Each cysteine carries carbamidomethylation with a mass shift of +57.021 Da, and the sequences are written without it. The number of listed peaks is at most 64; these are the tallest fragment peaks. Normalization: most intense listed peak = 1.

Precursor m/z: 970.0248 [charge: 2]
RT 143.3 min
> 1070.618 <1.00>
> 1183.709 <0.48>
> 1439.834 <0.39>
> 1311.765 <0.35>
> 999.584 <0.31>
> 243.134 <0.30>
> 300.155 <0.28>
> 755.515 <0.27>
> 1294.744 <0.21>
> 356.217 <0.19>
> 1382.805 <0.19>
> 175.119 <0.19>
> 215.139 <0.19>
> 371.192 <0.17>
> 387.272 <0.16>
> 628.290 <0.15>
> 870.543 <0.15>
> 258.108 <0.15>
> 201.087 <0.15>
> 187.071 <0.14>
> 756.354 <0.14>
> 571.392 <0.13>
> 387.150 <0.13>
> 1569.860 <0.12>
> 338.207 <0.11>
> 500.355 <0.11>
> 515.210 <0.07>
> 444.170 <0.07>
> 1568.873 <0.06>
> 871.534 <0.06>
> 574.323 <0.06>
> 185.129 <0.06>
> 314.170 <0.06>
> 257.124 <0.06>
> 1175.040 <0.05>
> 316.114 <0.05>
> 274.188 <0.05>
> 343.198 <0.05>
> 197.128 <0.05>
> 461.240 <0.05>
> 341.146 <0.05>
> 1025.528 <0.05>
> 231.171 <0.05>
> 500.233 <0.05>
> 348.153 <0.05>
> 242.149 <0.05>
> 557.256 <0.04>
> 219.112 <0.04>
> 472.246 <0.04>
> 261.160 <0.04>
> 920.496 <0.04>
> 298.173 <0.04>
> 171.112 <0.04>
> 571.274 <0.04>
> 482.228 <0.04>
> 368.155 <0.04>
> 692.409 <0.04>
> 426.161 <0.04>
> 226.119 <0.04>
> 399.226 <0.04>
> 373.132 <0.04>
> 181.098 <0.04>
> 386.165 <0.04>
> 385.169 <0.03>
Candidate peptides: {"IADAEGAQIAEDALALIVR": "very strong"}
Modifications: none | Calculated mass: 1938.0422 Da | Precursor error: -3.7 ppm | Explained intensity: 74% | Backbone bonds with an ion: 16 of 18 | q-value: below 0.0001 | Protein: DNA polymerase III subunit gamma/tau (dnaX, Q5LML3) | Position in protein: 201-219 | Protein's organism: Ruegeria pomeroyi | Observed mass: 1938.035 Da
Annotation: y1 at 175.119 | y2 at 274.188 | y3 at 387.272 | y4 at 500.355 | y5 at 571.392 | y7 at 755.515 | y8 at 870.543 | y9 at 999.584 | y10 at 1070.618 | y11 at 1183.709 | y12 at 1311.765 | y13 at 1382.805 | y14 at 1439.834 | y15 at 1568.873 | b2 at 185.129 | b3 at 300.155 | b4 at 371.192 | b5 at 500.233 | b6 at 557.256 | b7 at 628.290 | b8 at 756.354 | y12-NH3 at 1294.744 | b5-H2O at 482.228 | a4 at 343.198 | internal AD at 187.071 | internal AE at 201.087 | internal QI at 242.149 | internal GAQ at 257.124 | internal ADA at 258.108 | internal IAE at 314.170 | internal DAE at 316.114 | internal EGAQ at 386.165 | internal ADAE at 387.150

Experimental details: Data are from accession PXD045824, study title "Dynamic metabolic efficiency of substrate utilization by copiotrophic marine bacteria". The study's record names Alteromonas macleodii and Ruegeria pomeroyi DSS-3. The digest was prepared with trypsin. Instrument | Orbitrap Fusion.